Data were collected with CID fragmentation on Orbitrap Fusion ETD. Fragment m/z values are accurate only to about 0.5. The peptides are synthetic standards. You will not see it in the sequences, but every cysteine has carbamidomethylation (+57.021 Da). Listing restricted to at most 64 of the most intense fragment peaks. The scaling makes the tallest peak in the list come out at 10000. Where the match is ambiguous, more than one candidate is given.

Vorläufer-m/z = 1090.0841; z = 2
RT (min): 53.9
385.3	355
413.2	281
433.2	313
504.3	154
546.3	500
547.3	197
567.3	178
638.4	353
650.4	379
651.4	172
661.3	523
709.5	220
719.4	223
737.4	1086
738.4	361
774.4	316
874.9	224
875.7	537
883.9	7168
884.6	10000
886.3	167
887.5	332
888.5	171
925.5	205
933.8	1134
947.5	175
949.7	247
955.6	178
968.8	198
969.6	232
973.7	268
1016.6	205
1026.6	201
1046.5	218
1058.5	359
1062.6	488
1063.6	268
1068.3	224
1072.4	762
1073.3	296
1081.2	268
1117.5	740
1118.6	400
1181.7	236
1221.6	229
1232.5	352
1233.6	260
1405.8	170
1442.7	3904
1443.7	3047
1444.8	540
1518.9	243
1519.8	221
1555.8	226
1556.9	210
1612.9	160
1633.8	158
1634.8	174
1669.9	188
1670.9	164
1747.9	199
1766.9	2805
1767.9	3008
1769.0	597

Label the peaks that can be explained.
433.2 -> y4, 546.3 -> y5, 661.3 -> y6, 774.4 -> y7, 887.5 -> y8, 1016.6 -> y9, 1117.5 -> y10, 1232.5 -> y11, 1442.7 -> y13, 1555.8 -> y14, 1766.9 -> y17, 883.9 -> y17++, 933.8 -> y18++, 413.2 -> b4, 567.3 -> b6, 737.4 -> b8, 947.5 -> b10, 1062.6 -> b11, 1405.8 -> b14, 1518.9 -> b15, 1633.8 -> b16, 719.4 -> b8-H2O, 385.3 -> a4, 709.5 -> a8, 1081.2 -> precursor-H2O++, 547.3 -> y5 isotope, 738.4 -> b8 isotope, 888.5 -> y8 isotope, 1063.6 -> b11 isotope, 1118.6 -> y10 isotope, 1233.6 -> y11 isotope, 1443.7 -> y13 isotope, 1519.8 -> b15 isotope, 1556.9 -> y14 isotope, 1634.8 -> b16 isotope, 1767.9 -> y17 isotope

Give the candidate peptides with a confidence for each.
1. LEAVPGGLPLDTELLDLSGNR, 99%

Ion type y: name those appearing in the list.
y4, y5, y6, y7, y8, y9, y10, y11, y13, y14, y17 and y18.

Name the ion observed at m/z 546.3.
m/z 546.3 is assigned as y5, that is, the last 5 residues (LSGNR), charge 1+.

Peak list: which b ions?
b4, b6, b8, b10, b11, b14, b15 and b16.